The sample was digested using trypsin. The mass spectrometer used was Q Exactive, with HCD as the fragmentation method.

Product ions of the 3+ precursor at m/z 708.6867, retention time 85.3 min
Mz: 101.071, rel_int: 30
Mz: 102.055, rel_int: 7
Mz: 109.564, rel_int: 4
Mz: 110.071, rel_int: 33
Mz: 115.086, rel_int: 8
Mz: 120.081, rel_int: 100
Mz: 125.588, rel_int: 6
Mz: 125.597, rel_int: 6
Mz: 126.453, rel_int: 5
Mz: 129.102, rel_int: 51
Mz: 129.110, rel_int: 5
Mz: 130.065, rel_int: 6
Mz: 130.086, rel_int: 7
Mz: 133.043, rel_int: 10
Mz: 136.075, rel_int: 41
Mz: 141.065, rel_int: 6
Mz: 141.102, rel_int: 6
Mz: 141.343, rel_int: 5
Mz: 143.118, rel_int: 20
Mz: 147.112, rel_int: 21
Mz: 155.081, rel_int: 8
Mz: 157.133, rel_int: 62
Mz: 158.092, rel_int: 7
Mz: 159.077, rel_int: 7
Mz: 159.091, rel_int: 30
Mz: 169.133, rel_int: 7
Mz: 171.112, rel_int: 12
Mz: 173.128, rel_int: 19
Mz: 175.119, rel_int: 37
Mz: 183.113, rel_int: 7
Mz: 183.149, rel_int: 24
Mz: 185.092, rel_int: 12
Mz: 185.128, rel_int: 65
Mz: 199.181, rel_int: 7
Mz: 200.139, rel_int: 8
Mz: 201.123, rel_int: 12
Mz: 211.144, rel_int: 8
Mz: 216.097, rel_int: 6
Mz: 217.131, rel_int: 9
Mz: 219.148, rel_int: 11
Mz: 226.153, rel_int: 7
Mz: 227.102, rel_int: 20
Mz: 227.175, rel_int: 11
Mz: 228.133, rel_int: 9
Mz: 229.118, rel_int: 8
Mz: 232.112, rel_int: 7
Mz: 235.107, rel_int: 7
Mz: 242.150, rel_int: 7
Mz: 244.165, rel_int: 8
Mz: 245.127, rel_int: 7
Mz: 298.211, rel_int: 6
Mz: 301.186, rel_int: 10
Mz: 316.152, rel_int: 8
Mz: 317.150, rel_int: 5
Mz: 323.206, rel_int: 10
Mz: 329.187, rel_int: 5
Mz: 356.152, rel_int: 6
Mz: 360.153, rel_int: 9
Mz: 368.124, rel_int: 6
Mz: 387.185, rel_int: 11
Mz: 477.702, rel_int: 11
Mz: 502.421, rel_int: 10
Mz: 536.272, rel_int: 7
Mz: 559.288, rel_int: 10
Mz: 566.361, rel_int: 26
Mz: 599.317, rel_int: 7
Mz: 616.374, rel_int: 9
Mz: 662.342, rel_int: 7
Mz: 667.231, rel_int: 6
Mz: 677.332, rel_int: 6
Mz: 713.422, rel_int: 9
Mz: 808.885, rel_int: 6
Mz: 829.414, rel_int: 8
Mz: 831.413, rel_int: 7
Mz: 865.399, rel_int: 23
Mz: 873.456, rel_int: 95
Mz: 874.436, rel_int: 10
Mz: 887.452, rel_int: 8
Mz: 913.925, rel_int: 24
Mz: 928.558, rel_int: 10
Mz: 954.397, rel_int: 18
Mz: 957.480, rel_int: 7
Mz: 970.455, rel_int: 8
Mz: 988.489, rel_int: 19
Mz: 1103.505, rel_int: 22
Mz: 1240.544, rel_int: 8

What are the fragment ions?
175.119 (y1) | 616.374 (y5) | 873.456 (y7) | 988.489 (y8) | 1103.505 (y9) | 677.332 (y11++) | 865.399 (y14++) | 913.925 (y15++) | 970.455 (y16++) | 185.128 (b2) | 298.211 (b3) | 158.092 (y1-NH3) | 157.133 (a2) | 183.149 (internal LP-CO) | 199.181 (internal LL-CO) | 200.139 (internal NL-CO) | 211.144 (internal LP) | 216.097 (internal TN) | 217.131 (internal PF-CO) | 227.175 (internal LL) | 228.133 (internal NL) | 245.127 (internal PF) | 360.153 (internal PFD) | 110.071 (imm(H)) | 120.081 (imm(F)) | 133.043 (imm(C(cam)))

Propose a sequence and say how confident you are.
ALLPFDNLHDDPC(cam)LLTNR, probability 99%

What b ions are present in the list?
b2 and b3.

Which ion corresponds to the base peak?
The identity of the m/z 120.081 peak is imm(F): the immonium ion of phenylalanine.

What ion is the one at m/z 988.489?
The peak at m/z 988.489 is the ion y8, which here means the last 8 residues (DPCLLTNR), charge 1+.